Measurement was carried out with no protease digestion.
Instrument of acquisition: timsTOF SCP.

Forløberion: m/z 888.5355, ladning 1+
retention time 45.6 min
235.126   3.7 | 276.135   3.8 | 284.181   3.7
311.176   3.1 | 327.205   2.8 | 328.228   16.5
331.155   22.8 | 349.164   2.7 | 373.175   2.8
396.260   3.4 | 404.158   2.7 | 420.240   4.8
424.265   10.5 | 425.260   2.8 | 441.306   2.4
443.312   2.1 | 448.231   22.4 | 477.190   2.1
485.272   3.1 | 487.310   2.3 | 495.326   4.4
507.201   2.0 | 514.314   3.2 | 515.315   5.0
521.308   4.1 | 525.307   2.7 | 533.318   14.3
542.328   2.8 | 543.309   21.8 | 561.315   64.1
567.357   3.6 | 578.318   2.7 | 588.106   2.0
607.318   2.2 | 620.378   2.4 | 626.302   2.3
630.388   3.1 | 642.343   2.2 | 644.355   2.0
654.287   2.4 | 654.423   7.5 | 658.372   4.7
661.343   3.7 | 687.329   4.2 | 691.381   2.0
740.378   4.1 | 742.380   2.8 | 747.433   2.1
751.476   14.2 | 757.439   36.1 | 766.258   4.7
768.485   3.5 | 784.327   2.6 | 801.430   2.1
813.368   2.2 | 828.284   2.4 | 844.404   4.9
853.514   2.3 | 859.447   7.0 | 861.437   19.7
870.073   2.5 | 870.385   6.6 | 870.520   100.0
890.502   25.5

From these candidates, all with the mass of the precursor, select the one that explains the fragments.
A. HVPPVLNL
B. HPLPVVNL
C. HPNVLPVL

The answer is C. In terms of matched b and y ions, the counts are 2 for A, 4 for B and 10 for C.

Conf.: 0.99
Peaks accounted for: 870.520 -> precursor-H2O, 561.315 -> b5, 757.439 -> b7, 448.231 -> b4, 543.309 -> b5-H2O, 328.228 -> y3, 533.318 -> a5, 751.476 -> y7, 424.265 -> int(PNVL), 654.423 -> y6, 420.240 -> a4, 658.372 -> b6, 521.308 -> int(PNVLP), 235.126 -> b2, 311.176 -> int(PNV), 327.205 -> int(NVL), 349.164 -> b3, 620.378 -> int(PNVLPV), 441.306 -> y4